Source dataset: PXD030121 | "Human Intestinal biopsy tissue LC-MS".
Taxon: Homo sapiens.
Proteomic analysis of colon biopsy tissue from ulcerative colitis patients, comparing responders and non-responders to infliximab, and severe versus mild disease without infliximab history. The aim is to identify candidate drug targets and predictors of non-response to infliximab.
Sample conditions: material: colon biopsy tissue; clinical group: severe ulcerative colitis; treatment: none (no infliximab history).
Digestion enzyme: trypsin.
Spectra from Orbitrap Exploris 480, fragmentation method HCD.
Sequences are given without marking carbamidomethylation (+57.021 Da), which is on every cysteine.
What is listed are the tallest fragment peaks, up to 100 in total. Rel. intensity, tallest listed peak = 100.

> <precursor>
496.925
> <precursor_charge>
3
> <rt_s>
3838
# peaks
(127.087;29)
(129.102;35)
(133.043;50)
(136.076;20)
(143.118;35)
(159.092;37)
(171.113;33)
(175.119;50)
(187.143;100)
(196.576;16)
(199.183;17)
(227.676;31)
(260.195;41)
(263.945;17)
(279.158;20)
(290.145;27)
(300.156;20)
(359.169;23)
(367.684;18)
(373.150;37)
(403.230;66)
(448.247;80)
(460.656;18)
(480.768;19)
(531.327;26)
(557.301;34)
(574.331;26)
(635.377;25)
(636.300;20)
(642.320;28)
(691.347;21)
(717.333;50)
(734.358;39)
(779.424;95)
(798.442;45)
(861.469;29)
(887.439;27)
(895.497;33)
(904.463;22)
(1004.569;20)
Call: LGEWVGLCK(carb)IDR [90%]
Modifications: carbamylation on K9 | Elemental formula: C65H105N19O19S | Monoisotopic mass: 1487.7555 Da | Intensity explained: 47% | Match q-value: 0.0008 | Protein: Small ribosomal subunit protein eS12 (RPS12, P25398) | Residues: 85-96 | Species: Homo sapiens | Residues whose order the peaks leave open: L1-G2, W4-V5
Assignments: 175.12 is y1+, 290.15 is y2+, 403.23 is y3+, 574.33 is y4+, 734.36 is y5+, 367.68 is y5++, 904.46 is y7+, 171.11 is b2+, 300.16 is b3+, 642.32 is b6+, 557.30 is y4-NH3+, 279.16 is y4-NH3++, 717.33 is y5-NH3+, 359.17 is y5-NH3++, 887.44 is y7-NH3+, 143.12 is a2+, 373.15 is internal GEW, 133.04 is C(cam) immonium, 159.09 is W immonium